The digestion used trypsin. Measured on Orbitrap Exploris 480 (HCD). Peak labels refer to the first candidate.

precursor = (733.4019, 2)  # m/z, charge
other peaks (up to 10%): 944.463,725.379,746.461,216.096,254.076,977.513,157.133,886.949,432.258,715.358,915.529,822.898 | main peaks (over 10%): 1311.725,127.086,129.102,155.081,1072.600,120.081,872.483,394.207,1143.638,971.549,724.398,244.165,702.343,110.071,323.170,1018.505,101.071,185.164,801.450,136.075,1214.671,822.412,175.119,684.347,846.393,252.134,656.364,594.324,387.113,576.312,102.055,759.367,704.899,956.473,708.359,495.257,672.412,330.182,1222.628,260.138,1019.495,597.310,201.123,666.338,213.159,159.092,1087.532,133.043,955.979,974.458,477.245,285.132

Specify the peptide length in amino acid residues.
Length: 16 residues.

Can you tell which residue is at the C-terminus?
K, lysine.

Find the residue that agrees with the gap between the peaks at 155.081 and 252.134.
Observed difference: 97.053. Matching residue: proline (P). Residue mass: 97.053.

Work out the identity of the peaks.
244.165 (y2), 672.412 (y7), 801.450 (y8), 872.483 (y9), 971.549 (y10), 1072.600 (y11), 1143.638 (y12), 1214.671 (y13), 1311.725 (y14), 656.364 (y14++), 704.899 (y15++), 155.081 (b2), 252.134 (b3), 323.170 (b4), 394.207 (b5), 495.257 (b6), 594.324 (b7), 1222.628 (b14), 129.102 (y1-H2O), 477.245 (b6-H2O), 576.312 (b7-H2O), 127.086 (a2), 724.398 (precursor-H2O++), 201.123 (internal TV), 102.055 (Imm-E)

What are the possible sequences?
* GPPAATVAEAAGTKPK	99%

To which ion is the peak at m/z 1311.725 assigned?
Identity of m/z 1311.725: y14 - the last 14 residues (PAATVAEAAGTKPK), charge 1+.

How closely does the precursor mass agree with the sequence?
Error in ppm: -3.0 (calculated m/z 733.4041).